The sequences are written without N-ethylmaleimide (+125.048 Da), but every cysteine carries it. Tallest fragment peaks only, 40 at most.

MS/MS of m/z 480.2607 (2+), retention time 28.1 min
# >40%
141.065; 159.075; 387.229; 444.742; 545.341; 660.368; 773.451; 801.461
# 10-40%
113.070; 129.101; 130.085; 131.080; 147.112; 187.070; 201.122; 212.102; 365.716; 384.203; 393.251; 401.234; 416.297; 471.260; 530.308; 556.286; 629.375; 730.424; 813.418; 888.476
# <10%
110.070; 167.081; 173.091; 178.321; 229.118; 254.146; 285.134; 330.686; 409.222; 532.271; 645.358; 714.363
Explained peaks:
y1 +K: 147.11
y3 +LR: 416.30
y4 +E: 545.34
y5 +D: 660.37
y5^2: 330.69
y6 +L: 773.45
y6^2: 387.23
y7 +D: 888.48
y7^2: 444.74
b2 +AD: 187.07
b7: 813.42
y1-18: 129.10
y1-17: 130.09
a2: 159.08
p-18^2: 471.26
internal DL-28: 201.12
internal DL: 229.12
Sequence: ADLDELRK, probability 0.99
Elemental formula: C40H70N12O15 | Precursor error: -1.6 ppm | Bonds covered: 6 of 7 | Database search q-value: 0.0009 | Residues whose order the peaks leave open: L6-R7
Probable co-eluting peptide: GTATVHFVK/2 at m/z 480.27, with y3 393.25, y4 530.31, y5 629.38, y6 730.42, y7 801.46

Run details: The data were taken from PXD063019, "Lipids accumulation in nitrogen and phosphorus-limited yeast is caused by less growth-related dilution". The study's record names Yarrowia lipolytica and Rhodotorula toruloides. Protease used: trypsin. Tandem mass spectra were obtained by HCD.